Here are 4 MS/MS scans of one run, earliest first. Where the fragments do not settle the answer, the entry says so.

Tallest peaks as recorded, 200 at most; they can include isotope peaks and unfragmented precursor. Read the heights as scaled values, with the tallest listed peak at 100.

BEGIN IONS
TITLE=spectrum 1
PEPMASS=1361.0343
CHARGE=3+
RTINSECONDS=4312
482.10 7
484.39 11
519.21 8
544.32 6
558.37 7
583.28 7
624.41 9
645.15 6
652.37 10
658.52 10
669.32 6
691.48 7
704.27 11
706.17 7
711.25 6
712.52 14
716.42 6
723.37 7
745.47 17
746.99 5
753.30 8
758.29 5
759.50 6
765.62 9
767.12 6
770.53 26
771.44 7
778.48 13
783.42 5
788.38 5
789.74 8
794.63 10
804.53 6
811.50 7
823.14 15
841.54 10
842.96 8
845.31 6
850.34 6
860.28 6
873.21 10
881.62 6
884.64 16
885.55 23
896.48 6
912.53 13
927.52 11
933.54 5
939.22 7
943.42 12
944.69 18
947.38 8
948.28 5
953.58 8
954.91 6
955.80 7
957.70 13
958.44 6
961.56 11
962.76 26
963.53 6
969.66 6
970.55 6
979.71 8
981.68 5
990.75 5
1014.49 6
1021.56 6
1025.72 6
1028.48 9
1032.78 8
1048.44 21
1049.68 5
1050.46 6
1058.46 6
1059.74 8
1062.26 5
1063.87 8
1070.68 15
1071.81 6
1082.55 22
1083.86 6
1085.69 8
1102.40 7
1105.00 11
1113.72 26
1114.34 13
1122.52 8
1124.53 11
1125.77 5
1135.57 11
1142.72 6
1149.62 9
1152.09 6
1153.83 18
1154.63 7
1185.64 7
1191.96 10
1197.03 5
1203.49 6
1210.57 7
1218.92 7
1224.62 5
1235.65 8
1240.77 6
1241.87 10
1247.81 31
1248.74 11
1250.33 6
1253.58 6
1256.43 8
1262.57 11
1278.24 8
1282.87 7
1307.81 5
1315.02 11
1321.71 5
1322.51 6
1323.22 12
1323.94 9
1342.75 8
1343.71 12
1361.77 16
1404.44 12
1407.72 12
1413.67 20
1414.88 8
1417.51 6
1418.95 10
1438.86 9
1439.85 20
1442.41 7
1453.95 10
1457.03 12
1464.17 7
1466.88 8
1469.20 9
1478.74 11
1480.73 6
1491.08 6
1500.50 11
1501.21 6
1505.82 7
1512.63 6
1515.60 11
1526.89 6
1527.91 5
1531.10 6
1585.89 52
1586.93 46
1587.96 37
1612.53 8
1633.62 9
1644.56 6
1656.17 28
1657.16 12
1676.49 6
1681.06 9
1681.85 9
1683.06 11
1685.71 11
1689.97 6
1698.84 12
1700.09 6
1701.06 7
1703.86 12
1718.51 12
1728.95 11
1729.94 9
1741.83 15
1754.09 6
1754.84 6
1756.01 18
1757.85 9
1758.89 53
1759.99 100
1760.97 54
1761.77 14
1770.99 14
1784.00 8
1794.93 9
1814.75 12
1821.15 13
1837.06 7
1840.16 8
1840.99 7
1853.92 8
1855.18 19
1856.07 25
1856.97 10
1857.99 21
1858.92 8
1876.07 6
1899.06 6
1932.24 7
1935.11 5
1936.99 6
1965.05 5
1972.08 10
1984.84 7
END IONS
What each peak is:
* 544.32 = y5
* 770.53 = y7
* 884.64 = y8
* 1070.68 = y9
* 1413.67 = y13
* 1526.89 = y14
* 1770.99 = y16
* 1899.06 = y17
* 1113.72 = y20++
* 1191.96 = y22++
* 712.52 = b7
* 841.54 = b8
* 912.53 = b9
* 969.66 = b10
* 1153.83 = b12
* 1323.94 = b14
* 1438.86 = b15
* 1698.84 = b17
* 1855.18 = b19
* 624.41 = b6-NH3
* 1681.06 = b17-H2O
* 1759.99 = b34-H2O++
* 1656.17 = b32++ or y15
* 1756.01 = b18 or y34++
* 771.44 = y7 13C
* 1071.81 = y9 13C
* 1154.63 = b12 13C
* 1527.91 = y14 13C
* 1856.07 = b19 13C
Assignment: KLAEQAAEAGIAGIDLFGVPTEKDEIGSQAWNPEGILNK picked at isotope +1 [medium, 65%]; KLAEQAAEAGIAGIDLFGVPTEKDEIGSQ(+0.98)AWNPEGILNK [very low, 15%]; KLAEQAAEAGIAGIDLFGVPTEKDEIGSQAWN(+0.98)PEGILNK [very low, 5%]

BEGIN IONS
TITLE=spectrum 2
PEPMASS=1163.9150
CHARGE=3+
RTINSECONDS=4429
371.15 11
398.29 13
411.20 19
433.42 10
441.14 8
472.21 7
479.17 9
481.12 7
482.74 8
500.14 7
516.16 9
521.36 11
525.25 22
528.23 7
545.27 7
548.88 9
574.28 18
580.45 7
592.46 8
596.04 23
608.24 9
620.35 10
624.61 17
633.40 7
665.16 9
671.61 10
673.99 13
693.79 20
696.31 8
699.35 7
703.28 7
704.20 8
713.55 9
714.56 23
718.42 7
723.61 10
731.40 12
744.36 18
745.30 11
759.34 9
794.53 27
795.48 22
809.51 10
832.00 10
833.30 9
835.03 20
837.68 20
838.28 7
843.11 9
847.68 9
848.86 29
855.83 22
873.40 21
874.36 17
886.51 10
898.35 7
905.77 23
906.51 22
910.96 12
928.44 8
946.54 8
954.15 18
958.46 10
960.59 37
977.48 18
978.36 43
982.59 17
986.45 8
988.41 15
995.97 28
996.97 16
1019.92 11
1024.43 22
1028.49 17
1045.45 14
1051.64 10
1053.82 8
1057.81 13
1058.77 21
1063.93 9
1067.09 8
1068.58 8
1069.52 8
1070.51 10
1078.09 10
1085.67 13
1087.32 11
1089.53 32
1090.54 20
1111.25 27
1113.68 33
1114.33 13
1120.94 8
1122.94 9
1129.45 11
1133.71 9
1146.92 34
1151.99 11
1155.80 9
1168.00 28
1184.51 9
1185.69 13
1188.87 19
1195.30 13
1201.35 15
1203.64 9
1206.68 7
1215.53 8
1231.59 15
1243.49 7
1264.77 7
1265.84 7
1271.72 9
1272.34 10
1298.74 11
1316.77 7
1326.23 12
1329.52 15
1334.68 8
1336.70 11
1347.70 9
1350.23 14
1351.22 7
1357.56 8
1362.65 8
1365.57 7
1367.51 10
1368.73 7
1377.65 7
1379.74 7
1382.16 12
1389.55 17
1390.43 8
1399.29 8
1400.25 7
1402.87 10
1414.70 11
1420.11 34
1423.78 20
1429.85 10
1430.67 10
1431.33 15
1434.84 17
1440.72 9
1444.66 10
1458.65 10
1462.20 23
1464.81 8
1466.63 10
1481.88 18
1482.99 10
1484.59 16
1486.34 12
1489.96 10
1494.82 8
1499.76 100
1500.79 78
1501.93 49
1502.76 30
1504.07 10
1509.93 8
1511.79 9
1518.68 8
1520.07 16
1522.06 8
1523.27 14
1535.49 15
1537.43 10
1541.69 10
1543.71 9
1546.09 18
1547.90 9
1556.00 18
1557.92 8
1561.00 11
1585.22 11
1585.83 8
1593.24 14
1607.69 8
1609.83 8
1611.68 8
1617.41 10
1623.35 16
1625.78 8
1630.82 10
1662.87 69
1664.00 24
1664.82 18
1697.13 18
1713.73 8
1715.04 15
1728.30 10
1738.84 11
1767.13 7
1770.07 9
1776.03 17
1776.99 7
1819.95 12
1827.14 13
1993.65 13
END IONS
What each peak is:
* 516.16 = y5
* 759.34 = y8
* 873.40 = y10
* 960.59 = y11
* 1089.53 = y12
* 545.27 = y12++
* 1402.87 = y15
* 1499.76 = y16
* 1662.87 = y17
* 832.00 = y17++
* 1776.03 = y18
* 500.14 = b4
* 744.36 = b6
* 995.97 = b17++
* 1201.35 = b21++
* 1523.27 = b29++
* 1585.83 = a14
* 745.30 = b6 13C
* 1090.54 = y12 13C
* 1500.79 = y16 13C
* 1664.00 = y17 13C
* 1776.99 = y18 13C
Assignment: RLN(+0.98)DDEPIDFLVQGTLYPDVVESGGGEGAANIK [fairly high, 85%]; RLNDDEPIDFLVQGTLYPDVVESGGGEGAANIK picked at isotope +1 [very low, 5%]
Chemical formula: C152H237N39O55
Theoretical neutral mass: 3488.6947 Da
Error: +8.1 ppm
Share of listed intensity explained: 20%
Bonds covered: 12 of 32
Protein match: GMP synthase [glutamine-hydrolyzing] (guaA, U1GDI8)
Location: 315-347
Residues whose order the peaks leave open: R1-D4, D5-E6, P7-T15, D19-V21, G26-G28, A30-K33

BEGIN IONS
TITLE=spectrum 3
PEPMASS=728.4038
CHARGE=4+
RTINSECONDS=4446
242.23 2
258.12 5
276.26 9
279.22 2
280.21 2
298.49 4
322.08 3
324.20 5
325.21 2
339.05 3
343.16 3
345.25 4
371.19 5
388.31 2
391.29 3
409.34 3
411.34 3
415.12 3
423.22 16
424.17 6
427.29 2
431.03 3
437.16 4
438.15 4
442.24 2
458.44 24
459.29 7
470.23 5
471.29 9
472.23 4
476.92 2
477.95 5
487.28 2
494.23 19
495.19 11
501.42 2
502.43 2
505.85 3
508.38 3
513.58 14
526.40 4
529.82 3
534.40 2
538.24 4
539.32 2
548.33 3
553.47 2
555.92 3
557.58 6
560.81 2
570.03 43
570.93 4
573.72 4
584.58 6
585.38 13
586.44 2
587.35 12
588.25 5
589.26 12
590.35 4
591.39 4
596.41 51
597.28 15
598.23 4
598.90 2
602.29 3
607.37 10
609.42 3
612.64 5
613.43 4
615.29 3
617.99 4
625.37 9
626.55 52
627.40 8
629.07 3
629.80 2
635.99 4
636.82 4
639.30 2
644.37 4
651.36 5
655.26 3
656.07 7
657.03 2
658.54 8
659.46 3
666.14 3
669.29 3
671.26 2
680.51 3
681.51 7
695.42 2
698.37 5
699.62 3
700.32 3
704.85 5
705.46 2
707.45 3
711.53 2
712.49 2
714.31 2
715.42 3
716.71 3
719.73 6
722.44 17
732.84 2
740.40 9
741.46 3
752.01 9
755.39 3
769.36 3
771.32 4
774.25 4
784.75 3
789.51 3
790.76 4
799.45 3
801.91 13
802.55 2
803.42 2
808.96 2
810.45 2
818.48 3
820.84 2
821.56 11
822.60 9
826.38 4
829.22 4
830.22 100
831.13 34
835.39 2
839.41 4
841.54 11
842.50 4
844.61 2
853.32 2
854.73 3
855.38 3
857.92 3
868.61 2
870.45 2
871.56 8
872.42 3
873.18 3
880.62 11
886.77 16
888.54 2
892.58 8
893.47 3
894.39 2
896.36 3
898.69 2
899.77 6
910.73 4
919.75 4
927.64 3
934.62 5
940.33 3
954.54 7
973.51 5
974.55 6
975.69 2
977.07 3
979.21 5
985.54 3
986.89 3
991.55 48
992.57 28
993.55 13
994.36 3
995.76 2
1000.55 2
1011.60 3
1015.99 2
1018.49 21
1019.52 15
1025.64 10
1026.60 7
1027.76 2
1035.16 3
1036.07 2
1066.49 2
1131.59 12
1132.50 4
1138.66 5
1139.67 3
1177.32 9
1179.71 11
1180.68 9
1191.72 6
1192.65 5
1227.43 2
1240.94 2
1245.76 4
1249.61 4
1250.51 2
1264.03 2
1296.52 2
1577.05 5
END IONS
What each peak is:
* 345.25 = y3
* 458.44 = y4
* 752.01 = y13++
* 801.91 = y14++
* 830.22 = y15++
* 886.77 = y16++
* 841.54 = b7
* 954.54 = b8
* 1025.64 = b9
* 513.58 = b9++
* 1138.66 = b10
* 570.03 = b10++
* 626.55 = b11++
* 1177.32 = b21++
* 596.41 = b5-NH3
* 585.38 = a5 or y16-H2O+++
* 459.29 = y4 13C
* 597.28 = b5-NH3 13C
* 842.50 = b7 13C
* 1026.60 = b9 13C
* 1139.67 = b10 13C
Assignment: NKELQDIIAILGVDELSEEDKVIVAR picked at isotope +1 [high, 99%]
Chemical formula: C127H217N33O44
Theoretical neutral mass: 2908.5757 Da
Share of listed intensity explained: 32%
Bonds covered: 10 of 25
Protein match: ATP synthase subunit beta (atpD, U1F213)
Location: 388-413
Residues whose order the peaks leave open: N1-I7, D14-K21, V24-R26

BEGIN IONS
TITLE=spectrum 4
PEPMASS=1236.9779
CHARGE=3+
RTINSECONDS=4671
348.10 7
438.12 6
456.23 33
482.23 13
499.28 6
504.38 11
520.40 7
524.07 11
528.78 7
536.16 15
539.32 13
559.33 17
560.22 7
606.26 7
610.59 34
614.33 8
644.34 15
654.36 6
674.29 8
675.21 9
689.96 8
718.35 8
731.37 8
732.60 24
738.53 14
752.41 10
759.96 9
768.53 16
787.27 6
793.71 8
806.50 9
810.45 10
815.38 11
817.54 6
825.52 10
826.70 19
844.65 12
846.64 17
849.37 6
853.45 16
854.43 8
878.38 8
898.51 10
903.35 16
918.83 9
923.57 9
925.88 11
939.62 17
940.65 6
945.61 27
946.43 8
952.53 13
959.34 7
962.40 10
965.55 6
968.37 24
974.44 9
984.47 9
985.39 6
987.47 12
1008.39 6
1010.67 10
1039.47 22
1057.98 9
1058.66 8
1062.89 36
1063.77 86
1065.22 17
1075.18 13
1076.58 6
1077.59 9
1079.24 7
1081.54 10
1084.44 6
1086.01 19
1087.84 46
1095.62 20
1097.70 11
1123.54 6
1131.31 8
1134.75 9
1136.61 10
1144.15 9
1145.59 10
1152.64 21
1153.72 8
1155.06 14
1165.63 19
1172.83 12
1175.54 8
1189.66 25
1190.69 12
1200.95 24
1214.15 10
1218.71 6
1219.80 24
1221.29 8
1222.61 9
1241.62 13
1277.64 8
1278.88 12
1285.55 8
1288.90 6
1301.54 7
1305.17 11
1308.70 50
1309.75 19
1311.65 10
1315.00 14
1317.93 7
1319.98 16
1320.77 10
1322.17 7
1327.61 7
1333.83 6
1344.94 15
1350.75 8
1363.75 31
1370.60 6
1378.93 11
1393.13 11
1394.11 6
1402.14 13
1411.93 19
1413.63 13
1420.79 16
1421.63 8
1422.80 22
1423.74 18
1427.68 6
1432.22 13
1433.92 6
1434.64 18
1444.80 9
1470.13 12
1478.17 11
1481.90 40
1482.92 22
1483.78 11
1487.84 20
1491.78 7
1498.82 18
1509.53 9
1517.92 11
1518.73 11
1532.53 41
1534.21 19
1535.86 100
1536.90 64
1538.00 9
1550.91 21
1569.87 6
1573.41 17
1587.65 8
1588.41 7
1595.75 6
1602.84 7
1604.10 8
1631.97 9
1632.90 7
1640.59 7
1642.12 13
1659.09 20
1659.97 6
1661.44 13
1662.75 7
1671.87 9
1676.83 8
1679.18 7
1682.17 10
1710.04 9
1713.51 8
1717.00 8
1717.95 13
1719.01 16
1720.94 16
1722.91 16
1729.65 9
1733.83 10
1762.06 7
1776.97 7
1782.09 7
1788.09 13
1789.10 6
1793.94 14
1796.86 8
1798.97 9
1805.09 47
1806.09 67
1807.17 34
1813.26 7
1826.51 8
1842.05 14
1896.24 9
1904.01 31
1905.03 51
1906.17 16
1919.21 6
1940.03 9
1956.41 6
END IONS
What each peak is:
* 456.23 = y4
* 731.37 = y6
* 846.64 = y7
* 1076.58 = y9
* 1189.66 = y10
* 1481.90 = y12
* 1805.09 = y15
* 1200.95 = y21++
* 1278.88 = y23++
* 1671.87 = y31++
* 1729.65 = y32++
* 738.53 = b7
* 853.45 = b8
* 968.37 = b9
* 1081.54 = b10
* 1152.64 = b11
* 1308.70 = b13
* 1422.80 = b14
* 1535.86 = b15
* 768.53 = b15++
* 1733.83 = b17
* 1904.01 = b19
* 952.53 = b19++
* 1058.66 = y9-H2O or y29+++
* 854.43 = b8 13C
* 1153.72 = b11 13C
* 1190.69 = y10 13C
* 1309.75 = b13 13C
* 1423.74 = b14 13C
* 1482.92 = y12 13C
* 1536.90 = b15 13C
Assignment: HLDGISDDDIAGVNIPTGIPLLYELDDDFKPVIK picked at isotope +1 [fairly high, 90%]
Chemical formula: C168H263N39O55
Theoretical neutral mass: 3706.8982 Da
Share of listed intensity explained: 25%
Bonds covered: 18 of 33
Protein match: 2,3-bisphosphoglycerate-dependent phosphoglycerate mutase (gpmA, A0A9X5LT31)
Location: 193-226
Residues whose order the peaks leave open: H1-L2, G4-D7, G12-V13, P16-T17, G18-I19, P20-L22, Y23-E24, F29-K30, P31-K34

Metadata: Taxonomy: Cutibacterium granulosum DSM 20700. Peptides were produced with trypsin as the protease. The mass spectrometer used was Orbitrap Fusion Lumos, with CID as the fragmentation method. The fragment scans are low resolution (about ±0.5 m/z).